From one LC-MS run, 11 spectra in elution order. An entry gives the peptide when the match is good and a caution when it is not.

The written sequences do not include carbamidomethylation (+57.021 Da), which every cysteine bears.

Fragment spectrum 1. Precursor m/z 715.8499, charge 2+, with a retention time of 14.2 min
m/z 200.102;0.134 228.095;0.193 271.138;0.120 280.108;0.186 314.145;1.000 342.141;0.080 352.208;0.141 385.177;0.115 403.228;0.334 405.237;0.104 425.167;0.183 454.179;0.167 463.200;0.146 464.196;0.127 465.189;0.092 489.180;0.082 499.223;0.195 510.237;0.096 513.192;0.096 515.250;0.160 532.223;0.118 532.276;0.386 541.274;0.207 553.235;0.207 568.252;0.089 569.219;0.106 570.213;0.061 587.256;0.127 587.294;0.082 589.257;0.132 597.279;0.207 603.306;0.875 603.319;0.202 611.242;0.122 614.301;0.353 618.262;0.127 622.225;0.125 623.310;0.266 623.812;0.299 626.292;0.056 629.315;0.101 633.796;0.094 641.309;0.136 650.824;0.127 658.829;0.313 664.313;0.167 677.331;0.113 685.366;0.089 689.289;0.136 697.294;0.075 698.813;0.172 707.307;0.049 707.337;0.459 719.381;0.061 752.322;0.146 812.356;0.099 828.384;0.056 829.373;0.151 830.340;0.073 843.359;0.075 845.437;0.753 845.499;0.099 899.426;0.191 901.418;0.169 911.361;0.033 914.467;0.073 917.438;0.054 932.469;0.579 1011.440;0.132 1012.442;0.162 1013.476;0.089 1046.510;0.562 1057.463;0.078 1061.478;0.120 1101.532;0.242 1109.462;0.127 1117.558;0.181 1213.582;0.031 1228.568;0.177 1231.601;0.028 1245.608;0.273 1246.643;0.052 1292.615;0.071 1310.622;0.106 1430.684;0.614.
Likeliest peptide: NAQANSEIAENAAK (secure, 99%)
Peak annotations: int. AQ 200.102; int. AQA 271.138; b3 314.145; b4 385.177; y4 403.228; b5 499.223; y5-17 515.250; y5 532.276; b6-18 568.252; y6 603.306; y12-18(2+) 614.301; y12(2+) 623.310; y12(2+)+i 623.812; y13(2+) 658.829; b7-18 697.294; precursor-17(2+) 707.337; b8 828.384; y8 845.437; b9 899.426; y9-18 914.467; y9 932.469; b10-17 1011.440; b10-17+i 1012.442; y10 1046.510; y11 1117.558; y12-17 1228.568; y12 1245.608; precursor 1430.684

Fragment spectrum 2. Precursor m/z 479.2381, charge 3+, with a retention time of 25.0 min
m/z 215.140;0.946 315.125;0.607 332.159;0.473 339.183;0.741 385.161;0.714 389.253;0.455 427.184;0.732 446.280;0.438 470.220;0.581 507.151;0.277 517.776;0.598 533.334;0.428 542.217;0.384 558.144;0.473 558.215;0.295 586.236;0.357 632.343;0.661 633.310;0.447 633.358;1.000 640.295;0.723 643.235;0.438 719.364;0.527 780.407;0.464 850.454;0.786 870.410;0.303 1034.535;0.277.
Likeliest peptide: VENNEAFWGNKK (probable, 90%)
Peak annotations: y3 389.253; y4 446.280; b5 586.236; y5 632.343; y7 850.454

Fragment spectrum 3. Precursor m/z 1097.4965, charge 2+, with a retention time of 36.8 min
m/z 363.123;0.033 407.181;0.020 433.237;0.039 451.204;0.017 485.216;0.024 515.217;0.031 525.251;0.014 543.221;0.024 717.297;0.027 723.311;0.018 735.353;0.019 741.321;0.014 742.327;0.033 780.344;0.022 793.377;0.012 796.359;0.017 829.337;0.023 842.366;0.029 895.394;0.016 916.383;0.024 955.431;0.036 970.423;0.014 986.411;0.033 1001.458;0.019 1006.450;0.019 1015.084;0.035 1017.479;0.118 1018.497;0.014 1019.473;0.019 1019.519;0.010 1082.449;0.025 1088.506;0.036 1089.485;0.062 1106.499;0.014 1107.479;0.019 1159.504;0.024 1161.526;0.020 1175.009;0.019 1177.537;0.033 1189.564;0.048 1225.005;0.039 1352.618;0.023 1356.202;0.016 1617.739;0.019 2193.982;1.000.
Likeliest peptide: AGGTYQYTYTAPGAGCAANTAK (probable, 90%)
Peak annotations: y4 433.237; b7-18 723.311; y7 735.353; b7 741.321; b8 842.366; y11 1017.479; y12 1088.506; b10 1106.499; b11-18 1159.504; b11 1177.537; y13 1189.564; y14 1352.618; precursor 2193.982

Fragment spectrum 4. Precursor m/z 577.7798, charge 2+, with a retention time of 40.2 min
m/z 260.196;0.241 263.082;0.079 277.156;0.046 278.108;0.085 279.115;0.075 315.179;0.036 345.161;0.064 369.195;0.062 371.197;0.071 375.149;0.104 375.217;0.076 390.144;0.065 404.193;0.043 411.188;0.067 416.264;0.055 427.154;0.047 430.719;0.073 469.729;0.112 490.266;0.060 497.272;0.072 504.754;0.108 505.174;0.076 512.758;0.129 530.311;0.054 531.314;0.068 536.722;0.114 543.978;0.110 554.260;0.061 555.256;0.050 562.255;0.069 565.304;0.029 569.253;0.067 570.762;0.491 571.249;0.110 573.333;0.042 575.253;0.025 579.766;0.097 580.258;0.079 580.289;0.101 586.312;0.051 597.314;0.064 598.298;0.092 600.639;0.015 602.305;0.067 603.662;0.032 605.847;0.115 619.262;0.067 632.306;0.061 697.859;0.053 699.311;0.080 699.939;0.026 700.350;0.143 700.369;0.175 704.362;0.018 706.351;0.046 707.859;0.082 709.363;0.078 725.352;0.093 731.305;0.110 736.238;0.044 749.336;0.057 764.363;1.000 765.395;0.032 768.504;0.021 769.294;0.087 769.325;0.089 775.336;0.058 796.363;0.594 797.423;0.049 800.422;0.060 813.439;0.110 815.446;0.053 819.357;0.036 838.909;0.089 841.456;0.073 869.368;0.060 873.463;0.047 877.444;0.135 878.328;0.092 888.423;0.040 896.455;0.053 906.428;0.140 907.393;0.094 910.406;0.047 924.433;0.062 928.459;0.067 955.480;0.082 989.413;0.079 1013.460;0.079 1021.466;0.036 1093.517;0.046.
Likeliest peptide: GGYINM[+15.9949]QDIK (probable, 90%)
Peak annotations: y2 260.196; b3 278.108; y3 375.217; int. NM[+15.9949]Q 390.144; y7-17(2+) 430.719; y5-64 586.312; y5-18 632.306; y6 764.363; y7-64 813.439; y7 877.444; b8-17 878.328

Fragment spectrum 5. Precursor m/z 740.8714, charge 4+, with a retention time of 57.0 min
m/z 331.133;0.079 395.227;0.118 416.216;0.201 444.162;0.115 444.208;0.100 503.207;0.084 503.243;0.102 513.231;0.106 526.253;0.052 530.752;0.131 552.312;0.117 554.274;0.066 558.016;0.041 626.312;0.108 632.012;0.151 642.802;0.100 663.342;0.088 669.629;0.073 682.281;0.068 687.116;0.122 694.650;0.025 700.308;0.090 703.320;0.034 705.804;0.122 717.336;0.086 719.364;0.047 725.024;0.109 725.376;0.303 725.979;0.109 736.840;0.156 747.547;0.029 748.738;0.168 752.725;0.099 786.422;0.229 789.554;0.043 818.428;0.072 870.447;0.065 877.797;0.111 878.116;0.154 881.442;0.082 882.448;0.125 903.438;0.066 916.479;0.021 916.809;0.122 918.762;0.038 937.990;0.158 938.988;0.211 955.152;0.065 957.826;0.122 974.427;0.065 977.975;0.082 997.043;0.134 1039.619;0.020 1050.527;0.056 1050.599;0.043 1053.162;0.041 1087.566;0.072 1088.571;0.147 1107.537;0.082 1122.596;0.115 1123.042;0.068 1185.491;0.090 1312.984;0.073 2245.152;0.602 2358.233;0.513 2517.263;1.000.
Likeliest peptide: TDNLCIAGQILTGNKRPNECPEFGKK (probable, 90%)
Peak annotations: a4 416.216; b4 444.208; y14(3+) 554.274; y17(3+) 663.342; b6-17 700.308; b6 717.336; y20(3+) 748.738; y21(3+) 786.422; y15(2+) 881.442; y16(2+) 937.990; y20(2+) 1122.596; y22 2517.263

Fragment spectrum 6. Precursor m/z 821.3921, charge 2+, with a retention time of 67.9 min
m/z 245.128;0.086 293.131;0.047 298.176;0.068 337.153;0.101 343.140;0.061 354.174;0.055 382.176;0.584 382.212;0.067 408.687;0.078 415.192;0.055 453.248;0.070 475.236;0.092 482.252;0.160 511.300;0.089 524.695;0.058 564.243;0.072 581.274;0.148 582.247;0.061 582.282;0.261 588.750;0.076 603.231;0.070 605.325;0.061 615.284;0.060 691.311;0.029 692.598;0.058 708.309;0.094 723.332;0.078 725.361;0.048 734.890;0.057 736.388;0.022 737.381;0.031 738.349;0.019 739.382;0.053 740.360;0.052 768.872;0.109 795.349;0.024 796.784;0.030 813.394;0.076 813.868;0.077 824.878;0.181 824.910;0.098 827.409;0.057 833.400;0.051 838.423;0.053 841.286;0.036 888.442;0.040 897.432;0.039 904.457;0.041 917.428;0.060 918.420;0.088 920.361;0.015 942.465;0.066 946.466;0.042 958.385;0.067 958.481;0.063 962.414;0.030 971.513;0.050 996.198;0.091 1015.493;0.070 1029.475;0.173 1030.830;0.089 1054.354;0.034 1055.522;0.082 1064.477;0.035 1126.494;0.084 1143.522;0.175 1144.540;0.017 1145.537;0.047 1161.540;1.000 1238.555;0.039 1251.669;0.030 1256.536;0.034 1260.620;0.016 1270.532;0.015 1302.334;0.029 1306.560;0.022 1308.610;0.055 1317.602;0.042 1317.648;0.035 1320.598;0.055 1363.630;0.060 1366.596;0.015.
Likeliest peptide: AFYVPFPESQEEAK (probable, 90%)
Peak annotations: a3 354.174; b3 382.176; y10(2+) 581.274; b6 725.361; y8 917.428; y9 1064.477; y10-18 1143.522; y10 1161.540; y11 1260.620

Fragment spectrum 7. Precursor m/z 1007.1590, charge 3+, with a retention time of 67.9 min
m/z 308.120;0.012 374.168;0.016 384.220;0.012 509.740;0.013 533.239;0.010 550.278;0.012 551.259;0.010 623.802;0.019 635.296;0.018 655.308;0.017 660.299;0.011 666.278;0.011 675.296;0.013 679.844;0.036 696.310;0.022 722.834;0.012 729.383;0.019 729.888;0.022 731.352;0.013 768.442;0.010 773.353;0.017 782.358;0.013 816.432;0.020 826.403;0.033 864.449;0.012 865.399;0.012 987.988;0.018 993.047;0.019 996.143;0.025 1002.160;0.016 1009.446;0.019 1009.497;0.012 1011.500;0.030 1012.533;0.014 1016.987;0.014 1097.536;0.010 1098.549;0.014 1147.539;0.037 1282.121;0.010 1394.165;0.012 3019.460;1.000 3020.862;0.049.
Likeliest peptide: KNGYSYIYGTGDAATVLYAEDKYDITK (probable, 90%)
Peak annotations: y6(2+) 384.220; b5-17 533.239; b12(2+) 660.299; y11(2+) 679.844; b6-17 696.310; b14-17(2+) 722.834; y12(2+) 729.383; y12(2+)+i 729.888; b15-17(2+) 773.353; b7 826.403; y7-18 864.449; y8 1011.500; y20(2+) 1097.536; b10 1147.539; precursor 3019.460

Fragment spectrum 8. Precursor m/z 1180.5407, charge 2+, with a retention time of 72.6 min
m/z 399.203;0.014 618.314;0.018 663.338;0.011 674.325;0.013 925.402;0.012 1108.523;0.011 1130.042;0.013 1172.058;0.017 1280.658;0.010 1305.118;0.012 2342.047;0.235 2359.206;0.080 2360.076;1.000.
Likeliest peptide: QFFAGLYGHTDLNYDPMSAGR (uncertain, 60%) or another sequence or form (uncertain, 40%)
Peak annotations: y6 618.314; y17-17(2+) 925.402; precursor 2360.076

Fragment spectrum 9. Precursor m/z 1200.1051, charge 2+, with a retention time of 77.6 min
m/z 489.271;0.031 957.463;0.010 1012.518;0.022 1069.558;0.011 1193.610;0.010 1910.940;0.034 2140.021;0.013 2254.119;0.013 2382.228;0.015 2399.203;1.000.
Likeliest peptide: DFILPNELETYDEKGDFLIK (uncertain, 60%) or another sequence or form (uncertain, 40%)
Peak annotations: b4 489.271; y17(2+) 1012.518; y16 1910.940; b18 2140.021; precursor 2399.203

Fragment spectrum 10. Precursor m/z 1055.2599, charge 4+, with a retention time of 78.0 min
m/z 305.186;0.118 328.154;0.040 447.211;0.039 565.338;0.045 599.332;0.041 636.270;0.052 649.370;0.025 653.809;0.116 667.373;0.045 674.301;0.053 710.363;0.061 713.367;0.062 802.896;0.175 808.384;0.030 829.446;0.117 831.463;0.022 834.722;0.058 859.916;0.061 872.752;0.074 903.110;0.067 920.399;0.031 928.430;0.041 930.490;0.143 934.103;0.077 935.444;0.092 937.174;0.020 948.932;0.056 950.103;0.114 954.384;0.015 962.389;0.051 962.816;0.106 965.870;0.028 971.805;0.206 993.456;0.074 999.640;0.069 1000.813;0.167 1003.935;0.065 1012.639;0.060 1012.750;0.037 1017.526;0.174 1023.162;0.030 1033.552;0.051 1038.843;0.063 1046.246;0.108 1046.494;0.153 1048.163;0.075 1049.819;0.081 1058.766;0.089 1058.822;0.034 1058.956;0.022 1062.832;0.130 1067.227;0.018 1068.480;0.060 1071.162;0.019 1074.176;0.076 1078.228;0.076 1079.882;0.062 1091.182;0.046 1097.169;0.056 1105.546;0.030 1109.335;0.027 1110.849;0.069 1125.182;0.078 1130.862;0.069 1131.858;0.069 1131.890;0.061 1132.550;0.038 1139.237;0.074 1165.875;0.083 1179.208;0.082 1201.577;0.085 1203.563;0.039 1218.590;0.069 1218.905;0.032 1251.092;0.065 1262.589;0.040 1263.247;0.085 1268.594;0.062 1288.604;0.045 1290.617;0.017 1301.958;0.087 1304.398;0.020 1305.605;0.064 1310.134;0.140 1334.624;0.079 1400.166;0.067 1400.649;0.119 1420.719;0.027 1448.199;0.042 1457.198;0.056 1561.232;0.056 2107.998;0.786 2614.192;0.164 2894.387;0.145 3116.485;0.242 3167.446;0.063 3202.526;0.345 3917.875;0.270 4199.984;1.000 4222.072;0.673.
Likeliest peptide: MKDFNPADKIQDLQYFGEFGGVNPSISDSSTYTFLSAK (probable, 90%)
Peak annotations: y3 305.186; y5 565.338; b5 636.270; y6-17 649.370; y12(2+) 653.809; y13(2+) 710.363; y7 829.446; y8 930.490; y9 1017.526; b28(3+) 1038.843; y22(2+) 1132.550; b21(2+) 1201.577; b33(3+) 1218.590; b22(2+) 1251.092; y12-18 1288.604; b25(2+) 1400.166; b26-17(2+) 1448.199; y27-17(2+) 1457.198; b26-18 2894.387

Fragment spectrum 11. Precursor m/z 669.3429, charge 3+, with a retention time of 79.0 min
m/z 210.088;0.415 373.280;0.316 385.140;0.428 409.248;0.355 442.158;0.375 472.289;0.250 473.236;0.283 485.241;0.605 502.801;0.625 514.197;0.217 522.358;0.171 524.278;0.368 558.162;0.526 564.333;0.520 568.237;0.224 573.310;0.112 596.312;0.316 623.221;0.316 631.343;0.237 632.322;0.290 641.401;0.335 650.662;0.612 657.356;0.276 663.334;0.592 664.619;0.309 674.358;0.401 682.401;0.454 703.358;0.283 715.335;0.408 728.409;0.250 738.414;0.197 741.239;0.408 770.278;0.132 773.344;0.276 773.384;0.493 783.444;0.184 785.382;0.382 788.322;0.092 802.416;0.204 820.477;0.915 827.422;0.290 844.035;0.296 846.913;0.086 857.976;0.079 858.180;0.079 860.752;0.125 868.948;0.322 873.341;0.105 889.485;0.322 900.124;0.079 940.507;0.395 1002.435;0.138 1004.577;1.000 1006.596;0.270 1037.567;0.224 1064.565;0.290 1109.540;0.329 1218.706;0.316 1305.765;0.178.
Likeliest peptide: GPDGDAMGSTLALYHFLLK (probable, 90%)
Peak annotations: y3 373.280; b5 442.158; y8(2+) 502.801; precursor-18(3+) 663.334; y13-18(2+) 738.414; b9-18 770.278; y6 820.477; y16(2+) 868.948; b11 1002.435; y8 1004.577; y10 1218.706; y11 1305.765

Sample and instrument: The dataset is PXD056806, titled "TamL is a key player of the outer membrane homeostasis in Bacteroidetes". This sample is of Flavobacterium johnsoniae origin. Conditions of this sample: medium: CYE medium. The peptides come from proteins digested with trypsin. Instrument = timsTOF Pro.